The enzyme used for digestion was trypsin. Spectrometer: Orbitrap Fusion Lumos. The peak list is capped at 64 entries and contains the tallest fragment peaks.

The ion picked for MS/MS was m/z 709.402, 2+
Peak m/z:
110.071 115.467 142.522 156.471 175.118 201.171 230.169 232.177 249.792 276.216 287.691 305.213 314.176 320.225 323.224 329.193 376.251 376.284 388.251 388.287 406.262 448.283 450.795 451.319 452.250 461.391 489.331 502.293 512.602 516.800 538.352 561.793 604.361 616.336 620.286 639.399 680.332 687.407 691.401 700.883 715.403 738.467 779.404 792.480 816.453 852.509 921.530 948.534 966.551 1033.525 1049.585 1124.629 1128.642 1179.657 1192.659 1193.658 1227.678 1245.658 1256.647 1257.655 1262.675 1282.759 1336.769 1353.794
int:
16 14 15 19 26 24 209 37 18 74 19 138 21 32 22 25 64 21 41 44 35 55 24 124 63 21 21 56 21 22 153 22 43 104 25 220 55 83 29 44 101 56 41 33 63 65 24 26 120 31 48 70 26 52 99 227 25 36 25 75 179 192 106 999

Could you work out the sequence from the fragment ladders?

For precursor m/z 709.402 and charge 2+: neutral mass 1416.789 Da.

The y ladder begins at 19.018 (water plus a proton) and is read from the C-terminus:
y1 451.319: +432.301 = K(+304.21)
y2 538.352: +87.033 = S
y3 639.399: +101.047 = T
y4 738.467: +99.068 = V
y5 852.509: +114.042 = N
y6 966.551: +114.042 = N
MH+ exceeds the last y ion by 451.25, corresponding to M(+15.99) with the terminal +304.21

The b ladder begins at 1.007 (a proton) and is read from the N-terminus:
b1 452.250: +451.243 = M(+15.99) with the terminal +304.21
b3 680.332: +228.082 = a gap that may be M + P, or N + N (this step gives no order)
b4 779.404: +99.072 = V
Delta mass, final b ion to full peptide (MH+ minus water): 620.38 = residues left unassigned

The peptide in the match is [TMTpro]-M[Oxidation]NNVTSK[TMTpro], at 1416.789 Da by calculation.

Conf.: very high, 99%
Explained peaks:
| m/z | ion |
|---|---|
| 305.21 | tag ion |
| 451.32 | y_1 |
| 452.25 | b_1 |
| 502.29 | b_2-CH4SO |
| 538.35 | y_2 |
| 616.34 | b_3-CH4SO |
| 639.40 | y_3 |
| 680.33 | b_3 |
| 700.88 | parent-NH3++ |
| 715.40 | b_4-CH4SO |
| 738.47 | y_4 |
| 779.40 | b_4 |
| 816.45 | b_5-CH4SO |
| 852.51 | y_5 |
| 948.53 | y_6-H2O |
| 966.55 | y_6 |